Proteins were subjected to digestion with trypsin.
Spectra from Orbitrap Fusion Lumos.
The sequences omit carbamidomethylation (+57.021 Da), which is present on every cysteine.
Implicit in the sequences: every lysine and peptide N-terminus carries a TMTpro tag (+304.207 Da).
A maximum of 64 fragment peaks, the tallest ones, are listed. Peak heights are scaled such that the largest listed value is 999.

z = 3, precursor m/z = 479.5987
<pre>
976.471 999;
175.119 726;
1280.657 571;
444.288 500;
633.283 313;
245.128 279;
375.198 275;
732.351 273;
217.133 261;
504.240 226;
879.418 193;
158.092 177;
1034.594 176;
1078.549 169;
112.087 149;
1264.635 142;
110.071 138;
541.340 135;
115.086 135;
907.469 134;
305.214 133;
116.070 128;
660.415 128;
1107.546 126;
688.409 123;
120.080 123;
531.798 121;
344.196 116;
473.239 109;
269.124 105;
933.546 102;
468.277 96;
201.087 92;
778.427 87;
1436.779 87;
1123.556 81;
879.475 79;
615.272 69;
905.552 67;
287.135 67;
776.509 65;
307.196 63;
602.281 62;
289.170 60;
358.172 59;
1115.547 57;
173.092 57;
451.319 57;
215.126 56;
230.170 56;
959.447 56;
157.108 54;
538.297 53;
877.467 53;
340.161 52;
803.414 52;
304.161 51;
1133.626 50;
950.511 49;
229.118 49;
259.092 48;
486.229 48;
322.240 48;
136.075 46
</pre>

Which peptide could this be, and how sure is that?
RPFVEEAER [99%]

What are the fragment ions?
y8 at 976.471, y1 at 175.119, y5 at 633.283, internal-PF at 245.128, y3 at 375.198, y6 at 732.351, internal-PF-CO at 217.133, y4 at 504.240, y7 at 879.418, y1-NH3 at 158.092, imm(R-NH3) at 112.087, b2-NH3 at 541.340, cleaved tag at 305.214, b3-NH3 at 688.409, imm(F) at 120.080, b6 2+ at 531.798, internal-PFV at 344.196, internal-PFVE at 473.239, b5 at 933.546, internal-EA at 201.087, precursor at 1436.779, y5-H2O at 615.272, a5 at 905.552, y2-NH3 at 287.135, internal-PFVEE at 602.281, y3-NH3 at 358.172, internal-EA-CO at 173.092, y8-NH3 at 959.447, y1-H2O at 157.108, y2 at 304.161, b7 at 1133.626, internal-VE at 229.118, internal-EE at 259.092, y4-H2O at 486.229

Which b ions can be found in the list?
b5, b6 and b7.

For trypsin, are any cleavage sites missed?
Zero missed sites.

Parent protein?
Transcription factor SOX-17 (Sox17, Q61473), residues 115 to 123; number of other genes with the same peptide: 3.